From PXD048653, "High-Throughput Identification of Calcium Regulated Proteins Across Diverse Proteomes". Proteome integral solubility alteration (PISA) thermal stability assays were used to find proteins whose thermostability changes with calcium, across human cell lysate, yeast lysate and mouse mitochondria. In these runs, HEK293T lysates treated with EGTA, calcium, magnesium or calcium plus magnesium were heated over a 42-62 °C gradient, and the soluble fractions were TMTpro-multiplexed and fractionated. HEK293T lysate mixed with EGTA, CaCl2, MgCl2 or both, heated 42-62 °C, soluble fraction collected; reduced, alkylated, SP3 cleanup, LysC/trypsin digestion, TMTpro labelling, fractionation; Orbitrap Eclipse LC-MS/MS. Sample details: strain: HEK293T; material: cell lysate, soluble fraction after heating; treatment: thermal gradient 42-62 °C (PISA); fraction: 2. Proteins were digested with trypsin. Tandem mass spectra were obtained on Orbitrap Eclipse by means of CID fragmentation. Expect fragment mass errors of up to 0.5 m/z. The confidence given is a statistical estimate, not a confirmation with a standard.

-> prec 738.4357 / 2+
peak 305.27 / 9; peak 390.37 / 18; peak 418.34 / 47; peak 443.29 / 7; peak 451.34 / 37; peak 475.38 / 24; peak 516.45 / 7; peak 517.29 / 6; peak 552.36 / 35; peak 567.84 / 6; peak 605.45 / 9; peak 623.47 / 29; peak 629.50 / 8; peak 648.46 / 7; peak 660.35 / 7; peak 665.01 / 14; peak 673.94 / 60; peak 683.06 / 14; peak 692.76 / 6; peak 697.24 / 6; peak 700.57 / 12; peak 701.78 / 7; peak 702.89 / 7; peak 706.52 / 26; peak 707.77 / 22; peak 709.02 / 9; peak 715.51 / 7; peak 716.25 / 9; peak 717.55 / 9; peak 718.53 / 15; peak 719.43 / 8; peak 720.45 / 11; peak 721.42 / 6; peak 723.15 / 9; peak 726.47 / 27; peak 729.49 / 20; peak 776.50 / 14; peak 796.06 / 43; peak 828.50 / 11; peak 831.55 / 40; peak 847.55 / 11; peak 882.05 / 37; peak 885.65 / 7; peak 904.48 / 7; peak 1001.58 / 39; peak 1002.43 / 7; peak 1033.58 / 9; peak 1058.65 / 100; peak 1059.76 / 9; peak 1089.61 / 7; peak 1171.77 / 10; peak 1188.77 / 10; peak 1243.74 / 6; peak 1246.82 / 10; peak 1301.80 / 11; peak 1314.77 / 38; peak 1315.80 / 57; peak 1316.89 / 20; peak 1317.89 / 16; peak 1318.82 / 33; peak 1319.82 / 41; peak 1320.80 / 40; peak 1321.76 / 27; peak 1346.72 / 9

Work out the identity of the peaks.
648.46 [y6], 776.50 [y8], 847.55 [y9], 904.48 [y10], 1001.58 [y11], 1058.65 [y12], 418.34 [b1], 475.38 [b2], 629.50 [b4], 700.57 [b5], 828.50 [b7], 885.65 [b8], 1089.61 [b10], 1188.77 [b11], 1301.80 [b12], 390.37 [a1], 729.49 [parent-H2O 2+], 1002.43 [y11 M+1], 1059.76 [y12 M+1]

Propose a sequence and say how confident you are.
{"[TMTpro]-LGPGAGAGFGVLR": 0.99}

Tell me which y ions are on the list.
y6, y8, y9, y10, y11 and y12.